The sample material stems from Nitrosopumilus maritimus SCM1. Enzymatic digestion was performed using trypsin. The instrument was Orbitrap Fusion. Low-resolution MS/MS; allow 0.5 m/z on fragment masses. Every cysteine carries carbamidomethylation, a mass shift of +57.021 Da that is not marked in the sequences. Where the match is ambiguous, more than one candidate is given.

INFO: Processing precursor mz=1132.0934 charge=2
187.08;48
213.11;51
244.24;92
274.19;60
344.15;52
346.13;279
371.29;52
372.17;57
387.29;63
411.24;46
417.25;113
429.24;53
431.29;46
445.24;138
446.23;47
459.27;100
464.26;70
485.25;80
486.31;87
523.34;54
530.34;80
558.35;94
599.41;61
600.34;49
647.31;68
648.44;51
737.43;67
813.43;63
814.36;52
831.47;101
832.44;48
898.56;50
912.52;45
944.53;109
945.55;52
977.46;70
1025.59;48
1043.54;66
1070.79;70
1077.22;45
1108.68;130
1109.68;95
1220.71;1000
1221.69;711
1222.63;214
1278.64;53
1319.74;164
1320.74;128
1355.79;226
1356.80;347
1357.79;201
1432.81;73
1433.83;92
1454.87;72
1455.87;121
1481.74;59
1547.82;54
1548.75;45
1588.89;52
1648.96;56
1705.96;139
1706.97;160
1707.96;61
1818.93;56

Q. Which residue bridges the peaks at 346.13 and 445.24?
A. Gap of 99.11 observed, consistent with residue mass 99.07 for valine (V).

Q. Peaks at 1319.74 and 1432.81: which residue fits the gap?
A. Here the gap is 113.07, a match for leucine or isoleucine (L/I) with its residue mass of 113.08.

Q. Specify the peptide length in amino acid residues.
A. A total of 21 residues.

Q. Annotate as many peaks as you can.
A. b2-H2O (213.11), y2 (244.24), b3 (346.13), a4 (417.25), b4 (445.24), y4 (464.26), a5 (530.34), b5 (558.35), y6 (737.43), b8-H2O (813.43), b8 (831.47), b9 (944.53), b9 isotope (945.55), b10-H2O (1025.59), b10 (1043.54), y11 (1220.71), y11 isotope (1221.69), y12 (1319.74), y12 isotope (1320.74), y13 (1432.81), y14 (1547.82), y14 isotope (1548.75), y15 (1648.96), y16 (1705.96), y16 isotope (1706.97), y17 (1818.93)

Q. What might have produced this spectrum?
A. VMDVIGTDLVPSSVLCIGYPK
Confidence: 99%

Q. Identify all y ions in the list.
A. y2, y4, y6, y11, y12, y13, y14, y15, y16 and y17.

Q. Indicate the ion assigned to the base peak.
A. That's y11 at m/z 1220.71, in other words the last 11 residues (PSSVLCIGYPK), charge 1+.

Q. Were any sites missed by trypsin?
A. Missed sites: 0.

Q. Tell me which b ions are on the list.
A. b3, b4, b5, b8, b9 and b10.